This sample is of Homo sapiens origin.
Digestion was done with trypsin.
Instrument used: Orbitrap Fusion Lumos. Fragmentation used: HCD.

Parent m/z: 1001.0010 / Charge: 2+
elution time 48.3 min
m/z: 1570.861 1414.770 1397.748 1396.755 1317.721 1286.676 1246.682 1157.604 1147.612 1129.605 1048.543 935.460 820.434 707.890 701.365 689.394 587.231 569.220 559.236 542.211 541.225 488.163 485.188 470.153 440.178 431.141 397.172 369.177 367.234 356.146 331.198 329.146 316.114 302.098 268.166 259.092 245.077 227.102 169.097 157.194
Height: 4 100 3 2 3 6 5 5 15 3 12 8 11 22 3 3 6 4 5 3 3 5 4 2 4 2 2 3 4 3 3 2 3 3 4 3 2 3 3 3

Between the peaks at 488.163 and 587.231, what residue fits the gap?
The gap amounts to 99.068; the matching residue is valine (V) at residue mass 99.068.

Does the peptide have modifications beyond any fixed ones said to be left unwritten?
No.

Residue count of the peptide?
A total of 19 residues.

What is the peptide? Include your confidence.
GDEEGVPAVVIDMSGLREK
Estimated confidence: 0.99

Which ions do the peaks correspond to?
int. PA 169.097, int. DE 245.077, int. EE 259.092, int. VPA 268.166, b3 302.098, int. EEG 316.114, int. VPAV 367.234, b4 431.141, b5-H2O 470.153, b5 488.163, a6 559.236, b6-H2O 569.220, b6 587.231, y6 689.394, y13++ 707.890, y7 820.434, y8 935.460, y9 1048.543, y10-H2O 1129.605, y10 1147.612, y11 1246.682, y12 1317.721, y13-H2O 1396.755, y13-NH3 1397.748, y13 1414.770, y15 1570.861

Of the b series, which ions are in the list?
b3, b4, b5 and b6.

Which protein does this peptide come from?
Plastin-2 (LCP1, P13796), residues 310 to 328.

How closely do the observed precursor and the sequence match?
The mass error is -0.5 ppm, as the calculated m/z is 1001.0015.